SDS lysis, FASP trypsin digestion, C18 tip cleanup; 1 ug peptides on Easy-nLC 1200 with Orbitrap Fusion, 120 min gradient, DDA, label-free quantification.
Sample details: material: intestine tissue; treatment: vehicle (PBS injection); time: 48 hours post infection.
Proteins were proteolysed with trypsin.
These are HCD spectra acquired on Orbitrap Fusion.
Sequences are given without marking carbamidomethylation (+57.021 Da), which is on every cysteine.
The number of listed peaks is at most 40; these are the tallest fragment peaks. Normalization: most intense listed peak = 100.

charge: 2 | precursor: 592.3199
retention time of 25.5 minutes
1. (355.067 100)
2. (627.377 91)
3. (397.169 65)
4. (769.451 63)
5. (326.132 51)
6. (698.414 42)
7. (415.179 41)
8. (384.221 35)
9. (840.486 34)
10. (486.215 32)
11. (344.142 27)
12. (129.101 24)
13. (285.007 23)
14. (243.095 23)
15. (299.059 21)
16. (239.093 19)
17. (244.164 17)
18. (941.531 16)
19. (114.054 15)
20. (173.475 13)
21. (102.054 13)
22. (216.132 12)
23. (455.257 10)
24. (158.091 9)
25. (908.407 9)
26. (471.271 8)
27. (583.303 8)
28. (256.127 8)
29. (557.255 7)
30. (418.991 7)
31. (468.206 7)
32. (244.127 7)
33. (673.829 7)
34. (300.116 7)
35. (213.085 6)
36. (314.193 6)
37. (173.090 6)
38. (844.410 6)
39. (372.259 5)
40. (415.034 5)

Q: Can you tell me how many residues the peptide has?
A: 12 residues long.

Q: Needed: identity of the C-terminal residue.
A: Residue: lysine (K).

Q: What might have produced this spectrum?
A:
1. [Acetyl]-AETAAAPASKPK 99%

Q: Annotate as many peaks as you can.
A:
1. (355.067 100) none
2. (627.377 91) y6
3. (397.169 65) b4-H2O
4. (769.451 63) y8
5. (326.132 51) b3-H2O
6. (698.414 42) y7
7. (415.179 41) b4
8. (384.221 35) internal-PASK
9. (840.486 34) y9
10. (486.215 32) b5
11. (344.142 27) b3
12. (129.101 24) y1-H2O
13. (285.007 23) none
14. (243.095 23) b2
15. (299.059 21) none
16. (239.093 19) none
17. (244.164 17) y2
18. (941.531 16) y10
19. (114.054 15) b1
20. (173.475 13) none
21. (102.054 13) immonium E
22. (216.132 12) internal-SK
23. (455.257 10) none
24. (158.091 9) none
25. (908.407 9) none
26. (471.271 8) y10(2+)
27. (583.303 8) p-H2O(2+)
28. (256.127 8) internal-PAS
29. (557.255 7) b6
30. (418.991 7) none
31. (468.206 7) b5-H2O
32. (244.127 7) internal-TAA
33. (673.829 7) none
34. (300.116 7) none
35. (213.085 6) none
36. (314.193 6) y6(2+)
37. (173.090 6) internal-TA
38. (844.410 6) none
39. (372.259 5) y3
40. (415.034 5) none

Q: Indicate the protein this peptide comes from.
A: Histone-like protein (ROHU_032351, A0A498LH16), residues 11 to 22; the same sequence is also encoded elsewhere (other genes: 1).